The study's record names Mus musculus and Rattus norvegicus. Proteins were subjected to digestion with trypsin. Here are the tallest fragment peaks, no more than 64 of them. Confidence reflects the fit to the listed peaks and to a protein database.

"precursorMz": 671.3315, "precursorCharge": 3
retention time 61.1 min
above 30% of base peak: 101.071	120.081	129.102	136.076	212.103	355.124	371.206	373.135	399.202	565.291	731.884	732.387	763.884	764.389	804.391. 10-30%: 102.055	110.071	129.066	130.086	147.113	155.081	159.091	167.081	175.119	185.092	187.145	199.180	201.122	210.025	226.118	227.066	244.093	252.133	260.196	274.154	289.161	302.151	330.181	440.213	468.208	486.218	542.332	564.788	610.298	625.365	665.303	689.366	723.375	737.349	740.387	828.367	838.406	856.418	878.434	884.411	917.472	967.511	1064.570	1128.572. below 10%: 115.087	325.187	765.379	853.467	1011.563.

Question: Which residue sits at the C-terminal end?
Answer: Lysine, symbol K.

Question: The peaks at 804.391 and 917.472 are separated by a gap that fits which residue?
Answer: Here the gap is 113.081, a match for leucine or isoleucine (L/I) with its residue mass of 113.084.

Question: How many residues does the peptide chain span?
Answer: Number of residues: 18.

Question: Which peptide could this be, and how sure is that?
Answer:
1) EDQLPPGFPNIDM(+15.99)GPQLK (0.99)

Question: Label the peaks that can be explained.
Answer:
120.081  F immonium
355.124  b(3)-H2O
101.071  Q immonium
764.389  y(14)^2 iso1
373.135  b(3)
399.202  internal-PPGF
763.884  y(14)^2
129.102  y(1)-H2O
804.391  y(7)
732.387  y(14)-CH4SO^2 iso1
731.884  y(14)-CH4SO^2
565.291  y(10)^2 iso1
564.788  y(10)^2
689.366  y(6)
147.113  y(1)
542.332  y(5)
1128.572  y(10)
252.133  internal-PPG
102.055  a(1)
884.411  b(8)
856.418  a(8)
227.066  b(2)-H2O
1064.570  y(10)-CH4SO
625.365  y(6)-CH4SO
917.472  y(8)
740.387  y(7)-CH4SO
737.349  b(7)
486.218  b(4)
610.298  internal-PPGFPN
302.151  internal-PGF
260.196  y(2)
440.213  internal-PNID
130.086  y(1)-NH3
468.208  b(4)-H2O
325.187  internal-PNI

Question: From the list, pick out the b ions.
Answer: b3, b4, b7 and b8.

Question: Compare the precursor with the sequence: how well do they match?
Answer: The expected m/z is 671.3313, making the error +0.3 ppm.

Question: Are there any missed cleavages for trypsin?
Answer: None were missed.